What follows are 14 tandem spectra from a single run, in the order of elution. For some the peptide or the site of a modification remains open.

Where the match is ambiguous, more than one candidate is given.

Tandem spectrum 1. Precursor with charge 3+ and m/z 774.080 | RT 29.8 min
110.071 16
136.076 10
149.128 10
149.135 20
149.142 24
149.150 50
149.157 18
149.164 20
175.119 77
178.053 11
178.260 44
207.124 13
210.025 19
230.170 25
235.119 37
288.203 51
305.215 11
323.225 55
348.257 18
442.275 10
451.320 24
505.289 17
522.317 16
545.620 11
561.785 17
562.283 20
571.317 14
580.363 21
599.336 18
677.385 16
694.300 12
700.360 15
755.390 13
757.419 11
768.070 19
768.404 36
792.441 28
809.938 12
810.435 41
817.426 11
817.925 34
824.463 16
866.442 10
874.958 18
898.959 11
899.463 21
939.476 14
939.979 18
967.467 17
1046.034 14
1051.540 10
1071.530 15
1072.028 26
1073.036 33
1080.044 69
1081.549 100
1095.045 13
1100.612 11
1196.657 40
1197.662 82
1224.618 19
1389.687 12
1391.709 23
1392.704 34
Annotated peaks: 175.119 -> y1+ +R, 288.203 -> y2+ +L, 522.317 -> y4+ +PH, 1196.657 -> y10+, 809.938 -> y13++ +HER, 442.275 -> b1+ +[TMTpro]-H, 571.317 -> b2+ +E, 700.360 -> b3+ +E, 561.785 -> b6++ +HER, 817.426 -> b11++, 898.959 -> b12++ +Y, 505.289 -> y4-NH3+, 110.071 -> Imm-H, 136.076 -> Imm-Y, 305.215 -> whole tag, 562.283 -> b6++ iso1, 810.435 -> y13++ iso1, 817.925 -> b11++ iso1, 899.463 -> b12++ iso1, 1197.662 -> y10+ iso1
Match: [TMTpro]-HEEHERPPFVAYPHLR via the M+2 peak (99%)
Molecular formula: C100[13C]7H157N29[15N]2O27; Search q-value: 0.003; Protein: Cytochrome c oxidase subunit 6A1, mitochondrial (Cox6a1, P43024); Position in protein: 65-80

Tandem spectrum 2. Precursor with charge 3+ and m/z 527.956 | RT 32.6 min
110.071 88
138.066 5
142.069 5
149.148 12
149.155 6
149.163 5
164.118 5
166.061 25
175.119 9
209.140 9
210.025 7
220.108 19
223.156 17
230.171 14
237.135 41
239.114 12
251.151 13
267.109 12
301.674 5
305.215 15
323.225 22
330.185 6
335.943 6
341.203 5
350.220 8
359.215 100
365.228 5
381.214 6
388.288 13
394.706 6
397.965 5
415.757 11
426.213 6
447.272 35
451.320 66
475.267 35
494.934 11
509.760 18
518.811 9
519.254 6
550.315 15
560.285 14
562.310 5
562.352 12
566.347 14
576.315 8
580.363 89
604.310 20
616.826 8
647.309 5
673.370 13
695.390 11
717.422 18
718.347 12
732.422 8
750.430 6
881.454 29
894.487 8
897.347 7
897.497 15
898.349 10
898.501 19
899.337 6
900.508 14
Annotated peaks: 175.119 -> y1+ +R, 519.254 -> y4+ +TQD, 647.309 -> y5+ +Q, 718.347 -> y6+ +A, 550.315 -> b3+ +[TMTpro]-TGS, 750.430 -> b5+ +IS, 732.422 -> b5-H2O+, 305.215 -> whole tag
Match: [TMTpro]-TGSISLAQTQDR via the M+1 peak (65%); or anything else (35%)

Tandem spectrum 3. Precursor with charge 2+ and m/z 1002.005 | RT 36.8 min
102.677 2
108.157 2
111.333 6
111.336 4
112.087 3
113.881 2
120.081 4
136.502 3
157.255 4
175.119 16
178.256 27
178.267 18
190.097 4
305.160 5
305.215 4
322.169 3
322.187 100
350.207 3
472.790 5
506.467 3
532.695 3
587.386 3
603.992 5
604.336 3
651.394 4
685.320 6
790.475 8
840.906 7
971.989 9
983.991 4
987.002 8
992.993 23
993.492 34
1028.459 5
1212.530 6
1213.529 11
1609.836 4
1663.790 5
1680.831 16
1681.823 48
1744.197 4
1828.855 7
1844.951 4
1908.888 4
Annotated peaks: 175.119 -> y1+ +R, 322.187 -> y2+ +F, 1028.459 -> y10+, 1212.530 -> y12+ +PS, 790.475 -> b4+, 1680.831 -> b14+, 840.906 -> b14++, 305.160 -> y2-NH3+, 1663.790 -> b14-NH3+, 992.993 -> precursor-NH3++, 112.087 -> Imm-R-NH3, 120.081 -> Imm-F, 305.215 -> whole tag, 993.492 -> precursor-NH3++ iso1, 1213.529 -> y12+ iso1, 1681.823 -> b14+ iso1
Match: [TMTpro]-SLERPSSSASMAGDFR via the M+1 peak (80%); or anything else (20%)

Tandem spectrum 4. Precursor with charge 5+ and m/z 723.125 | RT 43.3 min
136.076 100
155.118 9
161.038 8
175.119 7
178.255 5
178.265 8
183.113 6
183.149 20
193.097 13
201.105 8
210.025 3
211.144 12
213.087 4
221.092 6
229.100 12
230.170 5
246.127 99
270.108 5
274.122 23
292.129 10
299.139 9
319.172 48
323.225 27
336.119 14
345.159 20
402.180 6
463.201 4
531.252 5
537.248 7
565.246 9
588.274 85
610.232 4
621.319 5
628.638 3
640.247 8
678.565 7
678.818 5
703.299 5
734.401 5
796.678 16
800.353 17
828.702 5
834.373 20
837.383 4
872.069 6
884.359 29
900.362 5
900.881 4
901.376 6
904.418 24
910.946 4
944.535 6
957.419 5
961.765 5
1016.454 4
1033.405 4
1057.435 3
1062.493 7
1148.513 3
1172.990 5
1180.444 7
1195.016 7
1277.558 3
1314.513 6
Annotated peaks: 175.119 -> y1+ +R, 319.172 -> y3+ +SG, 531.252 -> y5+ +PD, 588.274 -> y6+ +G, 703.299 -> y7+ +D, 800.353 -> y8+ +P, 1057.435 -> y10+ +PC[Carbamidomethyl], 1314.513 -> y12+ +PC[Carbamidomethyl], 884.359 -> y15++ +HC[Carbamidomethyl]R, 1033.405 -> y19-H2O++, 1195.016 -> y22-H2O++, 270.108 -> internal-GDP, 292.129 -> internal-AGY, 336.119 -> internal-YGD, 136.076 -> Imm-Y
Match: [TMTpro]-C[Carbamidomethyl]LAGYYGDPIIGSGDHC[Carbamidomethyl]RPC[Carbamidomethyl]PC[Carbamidomethyl]PDGPDSGR via the M+1 peak (90%)
Molecular formula: C144[13C]7H229N43[15N]2O50S4; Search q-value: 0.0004; Protein: Laminin subunit beta-1 (Lamb1, P02469); Position in protein: 898-927

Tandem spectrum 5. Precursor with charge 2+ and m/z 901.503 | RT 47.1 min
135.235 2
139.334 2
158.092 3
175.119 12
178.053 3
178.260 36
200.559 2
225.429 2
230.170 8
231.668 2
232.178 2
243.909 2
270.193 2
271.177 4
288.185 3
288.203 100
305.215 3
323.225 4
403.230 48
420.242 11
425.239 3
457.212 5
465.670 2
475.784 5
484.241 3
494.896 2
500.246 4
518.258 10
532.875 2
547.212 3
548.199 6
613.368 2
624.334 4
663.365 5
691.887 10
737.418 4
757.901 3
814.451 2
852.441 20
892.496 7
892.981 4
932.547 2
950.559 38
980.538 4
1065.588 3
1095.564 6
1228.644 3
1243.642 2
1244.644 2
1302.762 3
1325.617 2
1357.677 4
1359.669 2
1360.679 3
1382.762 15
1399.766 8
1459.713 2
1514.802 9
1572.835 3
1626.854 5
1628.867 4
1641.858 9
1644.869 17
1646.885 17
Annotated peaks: 175.119 -> y1+ +R, 288.203 -> y2+ +L, 403.230 -> y3+ +D, 518.258 -> y4+ +N[Deamidated], 950.559 -> y5+ +K[TMTpro], 475.784 -> y5++, 1065.588 -> y6+ +D, 1382.762 -> y9+ +GFI, 691.887 -> y9++, 420.242 -> b1+ +[TMTpro]-D, 624.334 -> b3+ +GF, 737.418 -> b4+ +I, 852.441 -> b5+ +D, 1399.766 -> b7+ +K[TMTpro]N[Deamidated], 1514.802 -> b8+ +D, 757.901 -> b8++, 814.451 -> b9++ +L, 158.092 -> y1-NH3+, 270.193 -> y2-H2O+, 271.177 -> y2-NH3+, 500.246 -> y4-H2O+, 932.547 -> y5-H2O+, 892.496 -> precursor-H2O++, 892.981 -> precursor-NH3++, 663.365 -> internal-DK[TMTpro]N[Deamidated], 305.215 -> whole tag
Match: [TMTpro]-DGFIDK[TMTpro]N[Deamidated]DLR (99%)
Molecular formula: C67[13C]14H130N16[15N]4O25; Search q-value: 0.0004; Protein: Myosin regulatory light chain 2, ventricular/cardiac muscle isoform (Myl2, P51667); Position in protein: 41-50

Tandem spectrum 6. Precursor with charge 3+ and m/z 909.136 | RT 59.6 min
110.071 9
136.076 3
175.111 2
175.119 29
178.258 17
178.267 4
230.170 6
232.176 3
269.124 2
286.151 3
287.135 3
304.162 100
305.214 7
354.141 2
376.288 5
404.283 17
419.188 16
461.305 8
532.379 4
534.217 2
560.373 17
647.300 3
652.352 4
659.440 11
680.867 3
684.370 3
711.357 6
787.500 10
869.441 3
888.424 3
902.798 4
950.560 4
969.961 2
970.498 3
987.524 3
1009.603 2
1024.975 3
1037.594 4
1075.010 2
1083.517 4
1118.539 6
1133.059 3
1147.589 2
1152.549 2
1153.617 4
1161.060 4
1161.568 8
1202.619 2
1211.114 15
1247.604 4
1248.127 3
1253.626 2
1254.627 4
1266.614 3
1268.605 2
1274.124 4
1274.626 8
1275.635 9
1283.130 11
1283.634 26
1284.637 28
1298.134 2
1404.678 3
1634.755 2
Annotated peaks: 175.119 -> y1+ +R, 304.162 -> y2+ +E, 419.188 -> y3+ +D, 534.217 -> y4+ +D, 647.300 -> y5+ +L, 987.524 -> y8+ +AIR, 711.357 -> y12++, 1161.060 -> y20++, 404.283 -> b1+ +[TMTpro]-V, 461.305 -> b2+ +G, 560.373 -> b3+ +V, 659.440 -> b4+ +V, 787.500 -> b5+ +Q, 950.560 -> b6+ +Y, 1037.594 -> b7+ +S, 652.352 -> b9++ +HE, 680.867 -> b10++ +G, 869.441 -> b13++ +TFE, 1153.617 -> b18++, 1211.114 -> b19++ +D, 1275.635 -> b20++ +E, 286.151 -> y2-H2O+, 287.135 -> y2-NH3+, 970.498 -> y8-NH3+, 1404.678 -> y12-NH3+, 1024.975 -> y17-NH3++, 1152.549 -> y20-NH3++, 1202.619 -> b19-NH3++, 376.288 -> a1+, 532.379 -> a3+, 1009.603 -> a7+, 902.798 -> precursor-H2O+++, 354.141 -> internal-SHE, 110.071 -> Imm-H, 136.076 -> Imm-Y, 305.214 -> whole tag, 1161.568 -> y20++ iso1
Match: [TMTpro]-VGVVQYSHEGTFEAIRLDDER via the M+1 peak (99%)
Molecular formula: C113[13C]7H187N31[15N]2O39; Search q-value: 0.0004; Protein: Collagen alpha-2(VI) chain (Col6a2, Q02788); Position in protein: 675-695

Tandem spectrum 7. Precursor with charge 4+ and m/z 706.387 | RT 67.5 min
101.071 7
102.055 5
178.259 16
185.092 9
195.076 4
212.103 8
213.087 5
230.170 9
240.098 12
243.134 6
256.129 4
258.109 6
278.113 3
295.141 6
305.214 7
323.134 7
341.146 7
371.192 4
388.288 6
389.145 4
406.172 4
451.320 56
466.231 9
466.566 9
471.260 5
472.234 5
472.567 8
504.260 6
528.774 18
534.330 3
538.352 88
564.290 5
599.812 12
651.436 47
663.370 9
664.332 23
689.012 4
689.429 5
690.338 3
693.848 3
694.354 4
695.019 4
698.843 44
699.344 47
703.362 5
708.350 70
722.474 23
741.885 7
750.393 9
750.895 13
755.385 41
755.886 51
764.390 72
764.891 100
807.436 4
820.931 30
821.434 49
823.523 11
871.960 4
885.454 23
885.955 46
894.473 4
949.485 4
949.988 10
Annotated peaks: 451.320 -> y1+ +K[TMTpro], 538.352 -> y2+ +S, 651.436 -> y3+ +L, 722.474 -> y4+ +A, 823.523 -> y5+ +T, 689.429 -> b3+ +[TMTpro]-LRD, 471.260 -> b5++ +HD, 528.774 -> b6++ +D, 564.290 -> b7++ +A, 599.812 -> b8++ +A, 664.332 -> b9++ +E, 472.234 -> b10+++ +S, 764.390 -> b11++ +L, 820.931 -> b12++ +I, 885.454 -> b13++ +E, 949.485 -> b14++ +Q, 698.843 -> b10-H2O++, 755.385 -> b11-H2O++, 240.098 -> internal-EQ-H2O, 243.134 -> internal-IE, 258.109 -> internal-EQ, 371.192 -> internal-IEQ, 101.071 -> Imm-Q, 102.055 -> Imm-E, 305.214 -> whole tag, 472.567 -> b10+++ iso1, 699.344 -> b10-H2O++ iso1, 755.886 -> b11-H2O++ iso1, 764.891 -> b11++ iso1, 821.434 -> b12++ iso1, 885.955 -> b13++ iso1, 949.988 -> b14++ iso1
Match: [TMTpro]-LRDHDDAAESLIEQTTALSK[TMTpro] via the M+1 peak (99%)
Molecular formula: C108[13C]14H203N29[15N]4O42; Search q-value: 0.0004; Protein: FGFR1 oncogene partner 2 homolog (Fgfr1op2, Q9CRA9); Position in protein: 19-38

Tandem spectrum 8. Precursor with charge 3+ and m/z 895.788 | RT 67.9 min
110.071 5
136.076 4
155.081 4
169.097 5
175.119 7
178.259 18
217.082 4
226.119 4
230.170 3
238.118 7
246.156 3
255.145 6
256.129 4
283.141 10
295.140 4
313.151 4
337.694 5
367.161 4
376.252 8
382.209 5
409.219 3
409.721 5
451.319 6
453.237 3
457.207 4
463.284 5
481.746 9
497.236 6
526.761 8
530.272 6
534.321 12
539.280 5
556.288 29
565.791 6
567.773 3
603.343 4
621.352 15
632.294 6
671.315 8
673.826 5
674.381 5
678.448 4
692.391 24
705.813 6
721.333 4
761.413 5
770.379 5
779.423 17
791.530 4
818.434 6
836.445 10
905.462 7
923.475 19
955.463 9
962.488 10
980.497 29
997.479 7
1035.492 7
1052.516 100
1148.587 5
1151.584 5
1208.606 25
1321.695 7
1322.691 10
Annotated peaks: 175.119 -> y1+ +R, 246.156 -> y2+ +A, 409.219 -> y3+ +Y, 556.288 -> y4+ +F, 671.315 -> y5+ +D, 770.379 -> y6+ +V, 955.463 -> y8+ +GQ, 1052.516 -> y9+ +P, 526.761 -> y9++, 1151.584 -> y10+ +V, 1208.606 -> y11+ +G, 1321.695 -> y12+ +L, 997.479 -> y20++, 376.252 -> b1+ +[TMTpro]-A, 463.284 -> b2+ +S, 534.321 -> b3+ +A, 621.352 -> b4+ +S, 692.391 -> b5+ +A, 779.423 -> b6+ +S, 836.445 -> b7+ +G, 923.475 -> b8+ +S, 980.497 -> b9+ +G, 1148.587 -> b11+ +PA, 1035.492 -> y9-NH3+, 603.343 -> b4-H2O+, 674.381 -> b5-H2O+, 761.413 -> b6-H2O+, 818.434 -> b7-H2O+, 905.462 -> b8-H2O+, 962.488 -> b9-H2O+, 155.081 -> internal-GP, 169.097 -> internal-PA, 217.082 -> internal-SE, 226.119 -> internal-GPA, 238.118 -> internal-PAS-H2O, 256.129 -> internal-PAS, 283.141 -> internal-PGQ, 313.151 -> internal-SGPA, 382.209 -> internal-VPGQ, 497.236 -> internal-PGQVD, 136.076 -> Imm-Y, 1322.691 -> y12+ iso1
Match: [TMTpro]-ASASASGSGPASELGVPGQVDFYAR (99%)
Molecular formula: C110[13C]7H182N30[15N]2O40; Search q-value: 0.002; Protein: [Pyruvate dehydrogenase (acetyl-transferring)] kinase isozyme 1, mitochondrial (Pdk1, Q8BFP9); Position in protein: 27-51

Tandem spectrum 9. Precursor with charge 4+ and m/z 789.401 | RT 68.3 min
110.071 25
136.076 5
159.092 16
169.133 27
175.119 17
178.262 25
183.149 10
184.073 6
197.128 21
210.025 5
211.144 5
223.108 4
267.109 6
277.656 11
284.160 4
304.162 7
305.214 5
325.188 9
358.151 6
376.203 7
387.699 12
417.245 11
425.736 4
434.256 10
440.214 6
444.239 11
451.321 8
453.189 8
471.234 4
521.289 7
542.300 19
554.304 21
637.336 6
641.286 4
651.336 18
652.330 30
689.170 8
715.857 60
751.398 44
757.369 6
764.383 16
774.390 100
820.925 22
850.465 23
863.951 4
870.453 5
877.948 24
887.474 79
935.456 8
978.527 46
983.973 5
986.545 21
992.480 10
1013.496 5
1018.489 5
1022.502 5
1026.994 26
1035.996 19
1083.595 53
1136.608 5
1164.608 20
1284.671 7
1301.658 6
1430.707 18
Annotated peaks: 175.119 -> y1+ +R, 304.162 -> y2+ +E, 417.245 -> y3+ +L, 554.304 -> y4+ +H, 277.656 -> y4++, 774.390 -> y6+ +GY, 387.699 -> y6++, 887.474 -> y7+ +I, 444.239 -> y7++, 986.545 -> y8+ +V, 1083.595 -> y9+ +P, 542.300 -> y9++, 1284.671 -> y12+ +GGS, 757.369 -> y14++ +NN[Deamidated], 434.256 -> b1+ +[TMTpro]-E, 521.289 -> b2+ +S, 652.330 -> b3+ +M, 751.398 -> b4+ +V, 850.465 -> b5+ +V, 978.527 -> b6+ +Q, 1164.608 -> b7+ +W, 1301.658 -> b8+ +H, 651.336 -> b8++, 1430.707 -> b9+ +E, 715.857 -> b9++, 764.383 -> b10++ +P, 820.925 -> b11++ +I, 877.948 -> b12++ +N, 935.456 -> b13++ +N[Deamidated], 992.480 -> b15++ +GG, 1035.996 -> b16++ +S, 870.453 -> y7-NH3+, 983.973 -> b15-NH3++, 1026.994 -> b16-H2O++, 1136.608 -> a7+, 169.133 -> internal-PV-CO, 183.149 -> internal-PI-CO, 197.128 -> internal-PV, 211.144 -> internal-PI, 267.109 -> internal-HE, 284.160 -> internal-SPV, 325.188 -> internal-PIN, 358.151 -> internal-GYH, 440.214 -> internal-PINN[Deamidated], 453.189 -> internal-WHE, 471.234 -> internal-IGYH, 110.071 -> Imm-H, 136.076 -> Imm-Y, 159.092 -> Imm-W, 305.214 -> whole tag
Match: [TMTpro]-ESMVVQWHEPINN[Deamidated]GGSPVIGYHLER via the M+1 peak (85%); or anything else (15%)
Molecular formula: C134[13C]7H214N36[15N]2O42S; Protein: Titin (Ttn, A2ASS6); Position in protein: 25226-25250

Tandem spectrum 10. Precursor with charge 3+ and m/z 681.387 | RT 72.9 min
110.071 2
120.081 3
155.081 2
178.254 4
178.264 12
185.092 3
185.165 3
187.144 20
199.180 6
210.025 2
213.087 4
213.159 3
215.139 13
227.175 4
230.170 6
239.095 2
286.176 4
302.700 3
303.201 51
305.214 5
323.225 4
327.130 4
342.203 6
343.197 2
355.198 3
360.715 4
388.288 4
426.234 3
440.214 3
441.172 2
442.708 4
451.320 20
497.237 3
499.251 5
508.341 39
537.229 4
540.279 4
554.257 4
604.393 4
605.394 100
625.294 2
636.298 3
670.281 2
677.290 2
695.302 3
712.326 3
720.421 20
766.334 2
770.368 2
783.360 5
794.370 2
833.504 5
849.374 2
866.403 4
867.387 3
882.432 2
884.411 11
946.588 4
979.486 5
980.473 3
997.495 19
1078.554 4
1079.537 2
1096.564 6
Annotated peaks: 451.320 -> y1+ +K[TMTpro], 508.341 -> y2+ +G, 605.394 -> y3+ +P, 303.201 -> y3++, 720.421 -> y4+ +D, 360.715 -> y4++, 833.504 -> y5+ +L, 946.588 -> y6+ +L, 215.139 -> b2+ +TL, 286.176 -> b3+ +A, 770.368 -> b9+, 884.411 -> b10+ +N, 997.495 -> b11+ +L, 1096.564 -> b12+ +V, 355.198 -> b4-H2O+, 426.234 -> b5-H2O+, 540.279 -> b7-H2O+, 866.403 -> b10-H2O+, 867.387 -> b10-NH3+, 979.486 -> b11-H2O+, 980.473 -> b11-NH3+, 1078.554 -> b12-H2O+, 1079.537 -> b12-NH3+, 187.144 -> a2+, 155.081 -> internal-GP, 185.092 -> internal-PD-CO, 185.165 -> internal-LV-CO, 199.180 -> internal-LL-CO, 213.087 -> internal-PD, 213.159 -> internal-LV, 227.175 -> internal-LL, 327.130 -> internal-PDN, 342.203 -> internal-LLD, 343.197 -> internal-LASA, 440.214 -> internal-PDNL, 305.214 -> whole tag
Match: TLASAGGPDNLVLLDPGK[TMTpro] (99%)
Molecular formula: C84[13C]7H153N21[15N]2O29; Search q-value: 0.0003; Protein: Alpha-adducin (Add1, Q9QYC0); Position in protein: 331-348

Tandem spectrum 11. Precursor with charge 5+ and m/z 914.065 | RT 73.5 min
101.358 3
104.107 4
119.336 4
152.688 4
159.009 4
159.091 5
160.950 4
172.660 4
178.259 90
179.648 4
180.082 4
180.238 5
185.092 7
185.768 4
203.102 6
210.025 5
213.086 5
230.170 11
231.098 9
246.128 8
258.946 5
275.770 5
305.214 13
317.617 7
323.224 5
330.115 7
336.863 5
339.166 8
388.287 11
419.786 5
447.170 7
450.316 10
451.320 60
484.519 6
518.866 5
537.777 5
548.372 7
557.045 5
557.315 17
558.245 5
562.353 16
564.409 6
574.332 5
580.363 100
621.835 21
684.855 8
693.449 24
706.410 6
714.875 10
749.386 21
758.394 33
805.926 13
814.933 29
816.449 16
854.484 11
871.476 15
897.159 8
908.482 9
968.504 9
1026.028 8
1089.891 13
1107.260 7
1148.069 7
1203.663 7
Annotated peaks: 451.320 -> y1+ +K[TMTpro], 580.363 -> y2+ +E, 693.449 -> y3+ +I, 968.504 -> y5+ +DC[Carbamidomethyl], 419.786 -> b2++ +[TMTpro]-TK[TMTpro], 557.315 -> b4++ +C[Carbamidomethyl]D, 621.835 -> b5++ +E, 714.875 -> b6++ +W, 758.394 -> b7++ +S, 814.933 -> b8++ +I, 871.476 -> b9++ +I, 816.449 -> b13+++, 897.159 -> b15+++ +IE, 562.353 -> y2-H2O+, 749.386 -> b7-H2O++, 805.926 -> b8-H2O++, 185.092 -> internal-TT-H2O, 203.102 -> internal-TT, 213.086 -> internal-ET-H2O, 231.098 -> internal-ET, 447.170 -> internal-TTED, 706.410 -> internal-SEGK[TMTpro], 159.091 -> Imm-W, 305.214 -> whole tag
Match: [TMTpro]-TK[TMTpro]C[Carbamidomethyl]DEWSIISEGK[TMTpro]IEC[Carbamidomethyl]ESAETTEDC[Carbamidomethyl]IEK[TMTpro] via the M+2 peak (90%)
Molecular formula: C169[13C]28H319N39[15N]8O68S3; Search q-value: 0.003

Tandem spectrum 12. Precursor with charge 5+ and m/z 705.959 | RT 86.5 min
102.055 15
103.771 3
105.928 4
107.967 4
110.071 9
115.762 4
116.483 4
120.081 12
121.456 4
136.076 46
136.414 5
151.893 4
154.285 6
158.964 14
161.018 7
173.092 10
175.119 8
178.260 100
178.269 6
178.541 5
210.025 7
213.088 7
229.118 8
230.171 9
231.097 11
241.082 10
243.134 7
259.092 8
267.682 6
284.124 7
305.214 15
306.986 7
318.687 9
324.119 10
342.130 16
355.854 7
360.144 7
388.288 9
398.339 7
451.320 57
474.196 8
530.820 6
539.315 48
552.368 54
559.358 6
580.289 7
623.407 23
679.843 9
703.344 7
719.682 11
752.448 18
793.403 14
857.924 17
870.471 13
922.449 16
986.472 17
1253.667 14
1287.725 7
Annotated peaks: 451.320 -> y1+ +K[TMTpro], 552.368 -> y2+ +T, 623.407 -> y3+ +A, 752.448 -> y4+ +E, 539.315 -> b2+ +[TMTpro]-SF, 870.471 -> b5+ +PAY, 679.843 -> b9++, 793.403 -> b11++ +VQ, 857.924 -> b12++ +E, 922.449 -> b13++ +E, 986.472 -> b14++ +Q, 267.682 -> y2-H2O++, 173.092 -> internal-AT, 213.088 -> internal-TE-H2O, 229.118 -> internal-EV, 231.097 -> internal-TE, 241.082 -> internal-EE-H2O, 243.134 -> internal-IE, 259.092 -> internal-EE, 342.130 -> internal-EET-H2O, 360.144 -> internal-EET, 102.055 -> Imm-E, 110.071 -> Imm-H, 120.081 -> Imm-F, 136.076 -> Imm-Y, 305.214 -> whole tag
Match: [TMTpro]-SFPAYYTSHVQEEQTEVEETIEATK[TMTpro] via the M+1 peak (90%)
Molecular formula: C144[13C]14H240N32[15N]4O54; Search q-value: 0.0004; Protein: Neurofilament light polypeptide (Nefl, P08551); Position in protein: 439-463

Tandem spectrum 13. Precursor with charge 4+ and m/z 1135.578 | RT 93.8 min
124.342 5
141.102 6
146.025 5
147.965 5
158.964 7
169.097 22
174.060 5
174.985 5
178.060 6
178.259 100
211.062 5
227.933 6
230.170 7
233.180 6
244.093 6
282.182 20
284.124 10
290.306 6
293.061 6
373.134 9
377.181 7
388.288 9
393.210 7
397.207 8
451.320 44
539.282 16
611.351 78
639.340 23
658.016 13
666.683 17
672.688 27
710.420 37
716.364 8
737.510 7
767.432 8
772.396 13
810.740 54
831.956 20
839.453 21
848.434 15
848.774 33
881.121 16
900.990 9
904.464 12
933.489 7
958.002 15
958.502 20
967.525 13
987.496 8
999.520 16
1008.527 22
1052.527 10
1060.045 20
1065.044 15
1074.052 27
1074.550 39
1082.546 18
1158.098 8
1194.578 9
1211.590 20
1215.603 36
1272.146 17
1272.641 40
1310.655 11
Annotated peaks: 451.320 -> y1+ +K[TMTpro], 611.351 -> y2+ +C[Carbamidomethyl], 710.420 -> y3+ +V, 839.453 -> y4+ +E, 967.525 -> y5+ +Q, 1082.546 -> y6+ +D, 1211.590 -> y7+ +E, 1310.655 -> y8+ +V, 737.510 -> b1+ +[TMTpro]-K[TMTpro], 767.432 -> b8++, 831.956 -> b9++ +E, 958.002 -> b11++ +HD, 1008.527 -> b12++ +T, 672.688 -> b12+++, 1074.052 -> b13++ +M, 716.364 -> b13+++, 1158.098 -> b15++ +PA, 772.396 -> b15+++, 1215.603 -> b16++ +D, 810.740 -> b16+++, 1272.146 -> b17++ +L, 848.434 -> b17+++, 904.464 -> b19+++ +PA, 999.520 -> b12-H2O++, 1065.044 -> b13-H2O++, 141.102 -> internal-PA-CO, 169.097 -> internal-PA, 244.093 -> internal-DQ, 282.182 -> internal-LPA, 284.124 -> internal-PAD, 373.134 -> internal-EDQ, 397.207 -> internal-PADL, 539.282 -> internal-PAIAAD, 848.774 -> b17+++ iso1, 958.502 -> b11++ iso1, 1074.550 -> b13++ iso1, 1272.641 -> b17++ iso1
Match: [TMTpro]-K[TMTpro]AHC[Carbamidomethyl]LSEVEHDTMPADLPAIAADFVEDQEVC[Carbamidomethyl]K[TMTpro] via the M+1 peak (99%)
Molecular formula: C178[13C]21H316N44[15N]6O63S3; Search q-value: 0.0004; Protein: Albumin (Alb, P07724); Position in protein: 310-341

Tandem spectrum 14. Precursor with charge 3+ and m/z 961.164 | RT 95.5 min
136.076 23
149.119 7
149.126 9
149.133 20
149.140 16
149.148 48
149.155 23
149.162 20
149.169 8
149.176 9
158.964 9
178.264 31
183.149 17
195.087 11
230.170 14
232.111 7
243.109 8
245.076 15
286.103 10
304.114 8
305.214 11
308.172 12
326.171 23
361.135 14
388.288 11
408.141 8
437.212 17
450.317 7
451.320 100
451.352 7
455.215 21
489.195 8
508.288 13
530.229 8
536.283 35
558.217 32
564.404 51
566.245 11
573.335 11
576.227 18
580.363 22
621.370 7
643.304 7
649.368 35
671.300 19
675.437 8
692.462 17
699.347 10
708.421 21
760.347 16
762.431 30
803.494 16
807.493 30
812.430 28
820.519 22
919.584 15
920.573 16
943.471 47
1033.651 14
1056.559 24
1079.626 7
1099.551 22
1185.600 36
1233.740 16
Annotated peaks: 451.320 -> y1+ +K[TMTpro], 564.404 -> y2+ +L, 692.462 -> y3+ +Q, 820.519 -> y4+ +Q, 919.584 -> y5+ +V, 1079.626 -> y6+ +C[Carbamidomethyl], 195.087 -> b2+ +HG, 308.172 -> b3+ +L, 437.212 -> b4+ +E, 536.283 -> b5+ +V, 649.368 -> b6+ +I, 812.430 -> b7+ +Y, 943.471 -> b8+ +M, 1056.559 -> b9+ +I, 1185.600 -> b10+ +E, 675.437 -> y3-NH3+, 803.494 -> y4-NH3+, 508.288 -> a5+, 621.370 -> a6+, 245.076 -> internal-DE, 326.171 -> internal-PID, 408.141 -> internal-DEY, 455.215 -> internal-EPID, 136.076 -> Imm-Y, 305.214 -> whole tag
Match: HGLEVIYMIEPIDEYC[Carbamidomethyl]VQQLK[TMTpro] (99%)
Molecular formula: C124[13C]7H206N28[15N]2O38S2; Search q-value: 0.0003; Protein: Heat shock protein HSP 90-alpha (Hsp90aa1, P07901); Position in protein: 515-535

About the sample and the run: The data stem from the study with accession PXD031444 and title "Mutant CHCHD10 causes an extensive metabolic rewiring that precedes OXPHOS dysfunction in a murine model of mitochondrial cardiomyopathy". The sample under study is from Mus musculus. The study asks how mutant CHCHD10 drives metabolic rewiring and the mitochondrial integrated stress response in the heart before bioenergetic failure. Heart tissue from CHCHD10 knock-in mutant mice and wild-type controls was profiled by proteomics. Peptides were produced with trypsin as the protease. Mass spectrometer Orbitrap Fusion Lumos, fragmentation HCD.